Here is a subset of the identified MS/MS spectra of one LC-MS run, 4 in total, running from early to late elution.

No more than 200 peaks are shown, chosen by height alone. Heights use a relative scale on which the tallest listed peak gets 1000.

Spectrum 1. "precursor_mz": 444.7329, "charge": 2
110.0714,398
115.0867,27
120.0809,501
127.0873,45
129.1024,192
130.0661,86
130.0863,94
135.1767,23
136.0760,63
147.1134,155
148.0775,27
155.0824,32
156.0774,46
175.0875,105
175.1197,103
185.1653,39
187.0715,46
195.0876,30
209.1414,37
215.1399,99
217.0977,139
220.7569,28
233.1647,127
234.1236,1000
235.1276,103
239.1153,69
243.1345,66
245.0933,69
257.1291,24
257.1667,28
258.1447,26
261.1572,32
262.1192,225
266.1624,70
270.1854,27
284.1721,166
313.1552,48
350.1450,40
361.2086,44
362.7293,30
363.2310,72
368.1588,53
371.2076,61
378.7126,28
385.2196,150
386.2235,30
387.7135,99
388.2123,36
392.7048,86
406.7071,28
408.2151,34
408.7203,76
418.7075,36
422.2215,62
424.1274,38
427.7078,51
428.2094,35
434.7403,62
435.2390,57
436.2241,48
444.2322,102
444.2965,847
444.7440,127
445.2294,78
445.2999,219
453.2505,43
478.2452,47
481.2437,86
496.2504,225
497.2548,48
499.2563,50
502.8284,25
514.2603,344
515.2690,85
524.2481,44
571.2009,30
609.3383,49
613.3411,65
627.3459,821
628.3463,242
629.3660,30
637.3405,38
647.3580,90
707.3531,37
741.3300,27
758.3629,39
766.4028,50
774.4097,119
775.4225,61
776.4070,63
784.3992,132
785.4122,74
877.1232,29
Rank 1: NFIETHK, probability 0.99
Modifications: none
Molecular formula: C40H61N11O12
Mass error: +1.3 ppm
Precursor neutral mass: 887.451 Da
Ion assignments: [(110.0714, "immonium H"), (120.0809, "immonium F"), (129.1024, "y1-H2O"), (130.0863, "y1-NH3"), (147.1134, "y1"), (215.1399, "IE-CO internal"), (234.1236, "a2"), (235.1276, "a2 isotope"), (239.1153, "TH internal"), (243.1345, "IE internal"), (245.0933, "b2-NH3"), (262.1192, "b2"), (266.1624, "y2-H2O"), (284.1721, "y2"), (350.1450, "ETH-H2O internal"), (368.1588, "ETH internal"), (385.2196, "y3"), (386.2235, "y3 isotope"), (387.7135, "y6²⁺"), (388.2123, "y6²⁺ isotope"), (436.2241, "p-NH3²⁺"), (481.2437, "IETH internal"), (496.2504, "y4-H2O"), (497.2548, "y4-H2O isotope"), (514.2603, "y4"), (609.3383, "y5-H2O"), (627.3459, "y5"), (628.3463, "y5 isotope"), (774.4097, "y6")]

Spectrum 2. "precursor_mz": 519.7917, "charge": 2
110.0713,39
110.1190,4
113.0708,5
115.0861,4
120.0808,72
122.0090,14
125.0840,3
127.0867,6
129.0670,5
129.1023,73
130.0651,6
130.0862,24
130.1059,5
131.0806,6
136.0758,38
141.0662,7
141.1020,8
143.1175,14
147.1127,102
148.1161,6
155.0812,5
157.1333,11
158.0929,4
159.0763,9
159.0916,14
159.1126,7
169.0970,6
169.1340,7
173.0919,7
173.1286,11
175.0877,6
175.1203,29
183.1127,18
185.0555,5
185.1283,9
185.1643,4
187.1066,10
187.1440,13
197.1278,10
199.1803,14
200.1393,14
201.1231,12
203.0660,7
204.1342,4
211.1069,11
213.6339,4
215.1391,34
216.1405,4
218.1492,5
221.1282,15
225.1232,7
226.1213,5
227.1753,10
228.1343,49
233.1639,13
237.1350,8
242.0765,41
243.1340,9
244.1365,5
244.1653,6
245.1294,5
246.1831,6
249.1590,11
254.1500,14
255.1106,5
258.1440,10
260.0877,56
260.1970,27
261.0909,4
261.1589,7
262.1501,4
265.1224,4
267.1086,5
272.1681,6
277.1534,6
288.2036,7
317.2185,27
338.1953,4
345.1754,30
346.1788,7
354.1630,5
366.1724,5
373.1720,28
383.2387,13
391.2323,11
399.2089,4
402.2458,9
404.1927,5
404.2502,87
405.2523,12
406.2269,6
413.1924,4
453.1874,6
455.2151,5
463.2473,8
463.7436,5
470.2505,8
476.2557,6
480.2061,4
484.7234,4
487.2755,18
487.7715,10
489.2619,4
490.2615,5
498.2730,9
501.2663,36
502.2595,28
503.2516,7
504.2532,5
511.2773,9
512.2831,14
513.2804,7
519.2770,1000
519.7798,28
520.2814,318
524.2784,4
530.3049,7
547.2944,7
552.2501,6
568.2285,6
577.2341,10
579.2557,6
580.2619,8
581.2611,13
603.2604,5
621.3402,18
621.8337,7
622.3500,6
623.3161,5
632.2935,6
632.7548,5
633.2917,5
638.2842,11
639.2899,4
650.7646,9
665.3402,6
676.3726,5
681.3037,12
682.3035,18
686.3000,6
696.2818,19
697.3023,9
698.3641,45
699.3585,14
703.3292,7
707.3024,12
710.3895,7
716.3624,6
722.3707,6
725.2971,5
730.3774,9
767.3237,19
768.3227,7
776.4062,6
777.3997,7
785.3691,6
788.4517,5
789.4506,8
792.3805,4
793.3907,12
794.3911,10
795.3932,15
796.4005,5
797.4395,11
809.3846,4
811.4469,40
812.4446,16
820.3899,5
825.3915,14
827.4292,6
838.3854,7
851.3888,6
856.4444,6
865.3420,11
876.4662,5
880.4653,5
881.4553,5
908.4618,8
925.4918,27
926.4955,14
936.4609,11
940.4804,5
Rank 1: LNLWEHVK, probability 0.99
Modifications: none
Molecular formula: C49H75N13O12
Mass error: +2.9 ppm
Precursor neutral mass: 1037.569 Da
Ion assignments: [(110.0713, "immonium H"), (129.1023, "y1-H2O"), (130.0862, "y1-NH3"), (130.1059, "y1-H2O isotope"), (147.1127, "y1"), (148.1161, "y1 isotope"), (159.0916, "immonium W"), (200.1393, "a2"), (211.1069, "b2-NH3"), (228.1343, "b2"), (246.1831, "y2"), (383.2387, "y3"), (406.2269, "y6²⁺"), (453.1874, "WEH internal"), (463.2473, "y7²⁺"), (511.2773, "p-NH3²⁺"), (512.2831, "y4"), (698.3641, "y5"), (793.3907, "b6"), (794.3911, "b6 isotope"), (811.4469, "y6"), (812.4446, "y6 isotope"), (908.4618, "y7-NH3"), (925.4918, "y7"), (926.4955, "y7 isotope")]

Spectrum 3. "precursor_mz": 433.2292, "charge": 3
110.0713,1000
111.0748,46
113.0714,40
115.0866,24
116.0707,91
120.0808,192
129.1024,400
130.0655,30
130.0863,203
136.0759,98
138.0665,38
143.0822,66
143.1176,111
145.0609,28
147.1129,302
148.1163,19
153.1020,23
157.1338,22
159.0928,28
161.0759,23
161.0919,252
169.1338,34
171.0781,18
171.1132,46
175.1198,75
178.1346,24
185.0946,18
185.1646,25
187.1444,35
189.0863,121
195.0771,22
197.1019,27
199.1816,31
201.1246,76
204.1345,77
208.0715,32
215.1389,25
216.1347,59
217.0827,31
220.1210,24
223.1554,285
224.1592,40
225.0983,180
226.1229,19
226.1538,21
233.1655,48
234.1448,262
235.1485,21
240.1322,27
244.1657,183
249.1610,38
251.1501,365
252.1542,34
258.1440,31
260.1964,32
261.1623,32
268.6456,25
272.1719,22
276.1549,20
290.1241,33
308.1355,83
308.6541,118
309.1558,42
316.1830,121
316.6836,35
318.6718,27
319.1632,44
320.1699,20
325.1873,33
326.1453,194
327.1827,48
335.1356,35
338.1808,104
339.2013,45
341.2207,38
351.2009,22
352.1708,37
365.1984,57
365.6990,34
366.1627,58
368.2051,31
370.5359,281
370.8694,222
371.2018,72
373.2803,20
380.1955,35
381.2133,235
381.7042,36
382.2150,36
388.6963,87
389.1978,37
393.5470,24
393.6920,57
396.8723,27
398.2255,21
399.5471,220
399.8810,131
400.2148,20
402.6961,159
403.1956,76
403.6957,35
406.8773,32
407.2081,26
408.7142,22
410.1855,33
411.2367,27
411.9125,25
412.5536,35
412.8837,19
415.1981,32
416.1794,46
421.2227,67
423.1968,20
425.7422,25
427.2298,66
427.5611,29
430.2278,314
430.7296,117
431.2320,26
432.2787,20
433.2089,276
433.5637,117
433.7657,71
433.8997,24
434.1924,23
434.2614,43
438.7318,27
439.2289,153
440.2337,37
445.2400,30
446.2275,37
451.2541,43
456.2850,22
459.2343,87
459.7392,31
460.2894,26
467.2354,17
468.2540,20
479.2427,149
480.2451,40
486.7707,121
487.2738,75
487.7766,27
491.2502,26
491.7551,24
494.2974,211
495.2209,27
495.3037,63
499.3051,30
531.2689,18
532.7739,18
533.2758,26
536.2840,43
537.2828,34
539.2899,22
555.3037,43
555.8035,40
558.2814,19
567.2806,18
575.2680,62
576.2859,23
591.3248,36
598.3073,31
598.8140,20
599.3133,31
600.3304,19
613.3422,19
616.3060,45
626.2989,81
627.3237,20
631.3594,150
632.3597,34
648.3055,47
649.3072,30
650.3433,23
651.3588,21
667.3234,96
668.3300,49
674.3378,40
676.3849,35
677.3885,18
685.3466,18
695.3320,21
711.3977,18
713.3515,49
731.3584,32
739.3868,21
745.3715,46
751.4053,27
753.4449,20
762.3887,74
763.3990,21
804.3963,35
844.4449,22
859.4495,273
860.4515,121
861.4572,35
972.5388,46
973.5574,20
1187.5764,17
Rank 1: TSHLPMHLFSK, probability 0.99
Modifications: none
Molecular formula: C59H92N16O15S
Mass error: +0.7 ppm
Precursor neutral mass: 1296.666 Da
Ion assignments: [(110.0713, "immonium H"), (111.0748, "immonium H isotope"), (120.0808, "immonium F"), (129.1024, "y1-H2O"), (130.0863, "y1-NH3"), (147.1129, "y1"), (148.1163, "y1 isotope"), (161.0919, "a2"), (171.0781, "b2-H2O"), (189.0863, "b2"), (197.1019, "SH-CO internal"), (216.1347, "y2-H2O"), (220.1210, "b4²⁺"), (223.1554, "HL-CO internal"), (224.1592, "HL-CO internal isotope"), (225.0983, "SH internal"), (233.1655, "LF-CO internal"), (234.1448, "y2"), (235.1485, "y2 isotope"), (251.1501, "HL internal"), (252.1542, "HL internal isotope"), (261.1623, "LF internal"), (268.6456, "b5²⁺"), (308.1355, "b3-H2O"), (316.1830, "y5²⁺"), (316.6836, "y5²⁺ isotope"), (320.1699, "SHL-H2O internal"), (326.1453, "b3"), (338.1808, "SHL internal"), (366.1627, "PMH internal"), (370.5359, "y9³⁺"), (370.8694, "y9³⁺ isotope"), (371.2018, "y9³⁺ 2nd isotope"), (381.2133, "y3"), (381.7042, "y6²⁺"), (382.2150, "y3 isotope"), (393.6920, "b7-H2O²⁺"), (399.5471, "y10³⁺"), (399.8810, "y10³⁺ isotope"), (400.2148, "y10³⁺ 2nd isotope"), (402.6961, "b7²⁺"), (403.1956, "b7²⁺ isotope"), (403.6957, "b7²⁺ 2nd isotope"), (411.2367, "a4"), (421.2227, "b4-H2O"), (427.2298, "p-H2O³⁺"), (427.5611, "p-H2O³⁺ isotope"), (430.2278, "y7²⁺"), (430.7296, "y7²⁺ isotope"), (431.2320, "y7²⁺ 2nd isotope"), (439.2289, "b4"), (440.2337, "b4 isotope"), (459.2343, "b8²⁺"), (459.7392, "b8²⁺ isotope"), (479.2427, "HLPM internal"), (480.2451, "HLPM internal isotope"), (486.7707, "y8²⁺"), (487.2738, "y8²⁺ isotope"), (487.7766, "y8²⁺ 2nd isotope"), (494.2974, "y4"), (495.3037, "y4 isotope"), (532.7739, "b9²⁺"), (536.2840, "b5"), (555.3037, "y9²⁺"), (555.8035, "y9²⁺ isotope"), (567.2806, "b10-H2O²⁺"), (576.2859, "b10²⁺"), (613.3422, "y5-H2O"), (631.3594, "y5"), (632.3597, "y5 isotope"), (667.3234, "b6"), (668.3300, "b6 isotope"), (745.3715, "y6-NH3"), (762.3887, "y6"), (763.3990, "y6 isotope"), (804.3963, "b7"), (859.4495, "y7"), (860.4515, "y7 isotope"), (861.4572, "y7 2nd isotope"), (972.5388, "y8")]

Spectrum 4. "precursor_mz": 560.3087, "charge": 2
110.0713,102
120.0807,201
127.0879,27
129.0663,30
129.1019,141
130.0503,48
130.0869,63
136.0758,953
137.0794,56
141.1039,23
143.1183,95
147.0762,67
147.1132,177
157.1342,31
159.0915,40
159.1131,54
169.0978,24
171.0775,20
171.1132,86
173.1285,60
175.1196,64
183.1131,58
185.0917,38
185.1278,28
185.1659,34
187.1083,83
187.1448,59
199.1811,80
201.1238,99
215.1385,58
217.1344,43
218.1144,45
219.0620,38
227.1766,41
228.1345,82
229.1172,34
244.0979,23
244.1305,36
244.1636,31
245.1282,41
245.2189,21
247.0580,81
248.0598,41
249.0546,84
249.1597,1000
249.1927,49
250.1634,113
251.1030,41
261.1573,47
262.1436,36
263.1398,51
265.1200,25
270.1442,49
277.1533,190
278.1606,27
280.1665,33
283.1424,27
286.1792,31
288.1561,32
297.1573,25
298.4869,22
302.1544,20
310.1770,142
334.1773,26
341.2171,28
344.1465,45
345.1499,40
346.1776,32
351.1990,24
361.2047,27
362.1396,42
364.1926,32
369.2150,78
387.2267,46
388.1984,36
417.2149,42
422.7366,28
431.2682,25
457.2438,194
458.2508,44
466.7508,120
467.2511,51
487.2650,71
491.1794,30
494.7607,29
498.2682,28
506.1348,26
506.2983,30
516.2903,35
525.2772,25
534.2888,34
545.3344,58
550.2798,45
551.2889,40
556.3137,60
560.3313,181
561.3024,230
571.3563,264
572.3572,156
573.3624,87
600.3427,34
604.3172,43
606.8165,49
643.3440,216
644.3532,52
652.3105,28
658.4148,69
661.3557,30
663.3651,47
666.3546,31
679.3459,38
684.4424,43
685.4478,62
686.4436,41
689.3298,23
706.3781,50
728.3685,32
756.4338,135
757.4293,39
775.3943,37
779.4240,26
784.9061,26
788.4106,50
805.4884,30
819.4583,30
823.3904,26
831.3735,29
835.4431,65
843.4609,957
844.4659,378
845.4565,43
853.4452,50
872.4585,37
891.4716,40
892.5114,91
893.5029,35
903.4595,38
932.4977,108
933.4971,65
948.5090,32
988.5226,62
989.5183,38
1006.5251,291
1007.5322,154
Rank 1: LYSLSVFYK, probability 0.99
Modifications: none
Molecular formula: C56H82N10O14
Mass error: +1.5 ppm
Precursor neutral mass: 1118.603 Da
Ion assignments: [(120.0807, "immonium F"), (129.1019, "y1-H2O"), (130.0869, "y1-NH3"), (136.0758, "immonium Y"), (137.0794, "immonium Y isotope"), (147.1132, "y1"), (159.1131, "SV-CO internal"), (169.0978, "SV-H2O internal"), (173.1285, "SL-CO internal"), (183.1131, "SL-H2O internal"), (187.1083, "SV internal"), (201.1238, "SL internal"), (249.1597, "a2"), (250.1634, "a2 isotope"), (251.1030, "YS internal"), (270.1442, "y4-NH3²⁺"), (277.1533, "b2"), (288.1561, "SLS internal"), (310.1770, "y2"), (334.1773, "SVF internal"), (346.1776, "b3-H2O"), (364.1926, "b3"), (387.2267, "SLSV internal"), (457.2438, "y3"), (458.2508, "y3 isotope"), (494.7607, "y8-H2O²⁺"), (556.3137, "y4"), (643.3440, "y5"), (644.3532, "y5 isotope"), (663.3651, "b6"), (756.4338, "y6"), (843.4609, "y7"), (844.4659, "y7 isotope"), (988.5226, "y8-H2O"), (989.5183, "y8-H2O isotope"), (1006.5251, "y8"), (1007.5322, "y8 isotope")]

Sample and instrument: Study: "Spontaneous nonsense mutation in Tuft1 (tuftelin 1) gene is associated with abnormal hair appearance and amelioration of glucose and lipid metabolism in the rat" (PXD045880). The specimen is from Rattus norvegicus. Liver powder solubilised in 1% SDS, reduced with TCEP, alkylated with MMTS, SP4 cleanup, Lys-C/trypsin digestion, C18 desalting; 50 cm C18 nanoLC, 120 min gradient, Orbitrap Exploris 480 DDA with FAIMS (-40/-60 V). Experimental condition: strain: BXH6 recombinant inbred; material: liver; genotype: Tuft1 nonsense mutant. Digestion of the proteins employed trypsin. Mass spectrometer: Orbitrap Exploris 480. Fragmentation method: HCD.